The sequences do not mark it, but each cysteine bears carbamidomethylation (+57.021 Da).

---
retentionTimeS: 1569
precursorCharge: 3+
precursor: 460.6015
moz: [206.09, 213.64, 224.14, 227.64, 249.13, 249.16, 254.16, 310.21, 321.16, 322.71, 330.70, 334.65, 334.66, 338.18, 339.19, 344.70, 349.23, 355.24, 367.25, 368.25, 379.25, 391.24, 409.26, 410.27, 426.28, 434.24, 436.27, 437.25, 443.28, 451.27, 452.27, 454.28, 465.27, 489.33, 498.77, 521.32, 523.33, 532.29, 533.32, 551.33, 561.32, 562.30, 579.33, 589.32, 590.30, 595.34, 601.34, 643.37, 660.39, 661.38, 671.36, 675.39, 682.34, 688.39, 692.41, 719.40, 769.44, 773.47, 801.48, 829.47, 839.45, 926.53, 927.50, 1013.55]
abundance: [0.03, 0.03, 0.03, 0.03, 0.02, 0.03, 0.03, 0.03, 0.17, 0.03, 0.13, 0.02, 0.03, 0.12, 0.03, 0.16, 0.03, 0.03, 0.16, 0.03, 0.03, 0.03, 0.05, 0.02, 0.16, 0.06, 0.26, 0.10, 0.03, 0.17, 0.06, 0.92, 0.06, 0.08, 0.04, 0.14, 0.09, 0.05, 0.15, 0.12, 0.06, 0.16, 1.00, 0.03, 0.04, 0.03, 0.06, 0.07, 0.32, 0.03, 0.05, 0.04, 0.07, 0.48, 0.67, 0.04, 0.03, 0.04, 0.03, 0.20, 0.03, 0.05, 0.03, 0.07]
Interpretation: RPISPHIQIYR
Reliability: uncertain, 50%
Alternatives: RPISPHLQIYR, uncertain, 50%
The I/L forms fit the peaks equally well.
Identified fragments, taking the likeliest candidate: y2 at 338.18, y3 at 451.27, y4 at 579.33, y5 at 692.41, y6 at 829.47, y7 at 926.53, y8 at 1013.55, b2 at 254.16, b3 at 367.25, b4 at 454.28, b4++ at 227.64, b5 at 551.33, b6 at 688.39, b6++ at 344.70, b7 at 801.48, b8++ at 465.27, y2-NH3 at 321.16, y3-NH3 at 434.24, y4-H2O at 561.32, y4-NH3 at 562.30, y5-NH3 at 675.39, y8-NH3++ at 498.77, b3-H2O at 349.23, b4-H2O at 436.27, b4-NH3 at 437.25, b5-H2O at 533.32, b6-NH3 at 671.36, a4 at 426.28, a6 at 660.39, a7 at 773.47, internal IQI at 355.24, internal PISPH at 532.29

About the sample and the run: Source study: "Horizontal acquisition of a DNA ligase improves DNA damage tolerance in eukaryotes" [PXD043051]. The sample was sourced from Adineta vaga. The sample: material: whole animal soluble protein extract. Proteins were subjected to digestion with trypsin. Instrument | timsTOF Pro.